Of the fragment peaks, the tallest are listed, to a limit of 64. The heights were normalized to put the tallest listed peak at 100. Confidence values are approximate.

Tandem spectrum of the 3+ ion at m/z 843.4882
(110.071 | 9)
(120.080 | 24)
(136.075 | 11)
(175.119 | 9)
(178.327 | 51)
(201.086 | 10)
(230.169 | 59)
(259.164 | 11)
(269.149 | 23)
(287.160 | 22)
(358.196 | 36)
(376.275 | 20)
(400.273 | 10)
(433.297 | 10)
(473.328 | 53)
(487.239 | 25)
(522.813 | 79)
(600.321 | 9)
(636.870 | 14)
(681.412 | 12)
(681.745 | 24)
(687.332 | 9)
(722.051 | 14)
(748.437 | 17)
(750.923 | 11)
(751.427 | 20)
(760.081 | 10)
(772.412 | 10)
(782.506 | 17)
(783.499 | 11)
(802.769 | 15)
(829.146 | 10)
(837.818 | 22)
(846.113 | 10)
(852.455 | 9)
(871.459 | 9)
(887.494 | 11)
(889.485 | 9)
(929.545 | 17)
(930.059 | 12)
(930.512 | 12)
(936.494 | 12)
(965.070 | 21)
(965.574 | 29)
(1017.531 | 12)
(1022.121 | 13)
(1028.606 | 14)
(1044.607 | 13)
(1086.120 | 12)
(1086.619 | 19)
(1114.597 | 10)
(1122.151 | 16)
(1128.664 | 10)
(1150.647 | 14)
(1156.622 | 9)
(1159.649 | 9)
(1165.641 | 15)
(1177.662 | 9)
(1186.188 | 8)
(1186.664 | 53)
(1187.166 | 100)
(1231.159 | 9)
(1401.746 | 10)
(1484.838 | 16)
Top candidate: [TMT6plex]-TLAEIAK[Lactyl]VELDNMPLRGK[TMT6plex] [very low, 35%]
Neutral mass: 2527.443 Da
Annotated peaks: y1 +K[TMT6plex] (376.275), y2 +G (433.297), y5^2 +PLR (400.273), y7 +NM (1044.607), y7^2 (522.813), y8 +D (1159.649), y9^2 +L (636.870), y10 +E (1401.746), y11^2 +V (750.923), b7 (1028.606), b11 (1484.838), y5-17 (782.506), p-17^3 (837.818), whole tag (230.169), y11^2+i (751.427)

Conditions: The biological source of the sample is Homo sapiens. Recorded for this sample: material: cultured cells. Peptides were generated by digestion with trypsin. The instrument was Orbitrap Fusion Lumos, and the fragmentation method was HCD.